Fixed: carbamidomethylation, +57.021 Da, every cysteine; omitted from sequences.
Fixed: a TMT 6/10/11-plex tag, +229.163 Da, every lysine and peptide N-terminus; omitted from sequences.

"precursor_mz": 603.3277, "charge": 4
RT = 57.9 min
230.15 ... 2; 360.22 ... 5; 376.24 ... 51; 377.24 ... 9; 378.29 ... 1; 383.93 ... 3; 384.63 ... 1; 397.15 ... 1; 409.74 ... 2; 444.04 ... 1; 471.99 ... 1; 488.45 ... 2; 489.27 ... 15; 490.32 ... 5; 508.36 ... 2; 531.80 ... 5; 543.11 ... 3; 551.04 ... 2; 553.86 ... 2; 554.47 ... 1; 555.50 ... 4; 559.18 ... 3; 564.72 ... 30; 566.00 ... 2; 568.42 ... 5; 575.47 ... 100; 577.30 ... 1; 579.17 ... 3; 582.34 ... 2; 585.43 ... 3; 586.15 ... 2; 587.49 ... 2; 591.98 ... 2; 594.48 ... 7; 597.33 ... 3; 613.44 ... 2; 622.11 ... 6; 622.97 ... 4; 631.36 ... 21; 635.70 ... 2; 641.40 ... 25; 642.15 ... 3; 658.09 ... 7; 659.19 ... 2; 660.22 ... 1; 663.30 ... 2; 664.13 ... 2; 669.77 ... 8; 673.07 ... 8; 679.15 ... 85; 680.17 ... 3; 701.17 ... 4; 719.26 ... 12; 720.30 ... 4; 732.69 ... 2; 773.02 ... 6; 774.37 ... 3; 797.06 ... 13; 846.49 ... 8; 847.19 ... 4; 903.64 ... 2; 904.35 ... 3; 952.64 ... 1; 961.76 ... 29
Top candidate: SFDVNKPGCEVDDLK
Confidence in the match: very strong, 99%
Could also be: -
Modifications: only the fixed ones
Formula: C97[13C]12H175N22[15N]3O33S
Calculated monoisotopic mass: 2409.2818 Da
Backbone bonds with an ion: 6 of 14
Neutral mass: 2409.282 Da
Order taken from the database: S1-D3, V4-K6, P7-E10
Peak identities:
b6^2	575.47
y1	376.24
b13^2	961.76
y9^2	631.36
y2	489.27
b10^2	797.06
y4	719.26
y1 13C	377.24
b11^2	846.49
y2 13C	490.32
y4 13C	720.30
b3	579.17
b5-18	774.37

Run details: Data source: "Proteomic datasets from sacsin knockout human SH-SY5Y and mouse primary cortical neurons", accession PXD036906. This sample is of Mus musculus origin. Peptides were generated by digestion with trypsin. The data were collected using CID fragmentation. Low-resolution MS/MS; allow 0.5 m/z on fragment masses.